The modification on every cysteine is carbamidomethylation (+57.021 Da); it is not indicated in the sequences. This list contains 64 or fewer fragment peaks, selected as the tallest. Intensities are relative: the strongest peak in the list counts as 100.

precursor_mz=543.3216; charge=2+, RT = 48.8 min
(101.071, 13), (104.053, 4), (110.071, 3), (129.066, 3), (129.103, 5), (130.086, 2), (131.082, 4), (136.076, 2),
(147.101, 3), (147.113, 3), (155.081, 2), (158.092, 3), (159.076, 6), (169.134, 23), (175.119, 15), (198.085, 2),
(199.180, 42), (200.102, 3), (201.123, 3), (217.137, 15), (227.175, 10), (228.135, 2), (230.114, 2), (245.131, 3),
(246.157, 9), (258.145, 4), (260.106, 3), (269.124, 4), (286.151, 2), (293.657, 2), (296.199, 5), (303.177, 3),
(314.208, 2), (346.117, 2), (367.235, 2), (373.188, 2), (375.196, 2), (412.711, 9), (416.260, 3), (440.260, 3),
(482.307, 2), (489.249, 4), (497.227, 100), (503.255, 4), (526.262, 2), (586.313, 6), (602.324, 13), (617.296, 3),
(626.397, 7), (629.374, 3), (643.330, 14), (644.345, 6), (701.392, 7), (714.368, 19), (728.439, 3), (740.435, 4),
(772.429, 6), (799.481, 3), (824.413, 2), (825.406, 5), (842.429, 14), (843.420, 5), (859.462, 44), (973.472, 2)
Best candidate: LISAVVQEAR (confidence 0.99)
Modified residues: none | Elemental formula: C47H84N14O15 | Explained intensity: 38% | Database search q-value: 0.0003 | Organism: Chlamydomonas reinhardtii
Assignments: Q immonium (101.071); y1-NH3 (158.092); y1 (175.119); a2 (199.180); b2 (227.175); y2 (246.157); int. SAV (258.145); b3-H2O (296.199); b3 (314.208); b4-H2O (367.235); y3 (375.196); y4 (503.255); y5 (602.324); y6 (701.392); y7 (772.429); y8-NH3 (842.429); y8 (859.462)

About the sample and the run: Organism(s): Chlamydomonas reinhardtii. Conditions of this sample: strain: 21gr (CC-1690, mt+); genotype: wild type; material: cilia. Digestion was done with trypsin. MS2 spectra: HCD, acquired on Q Exactive HF.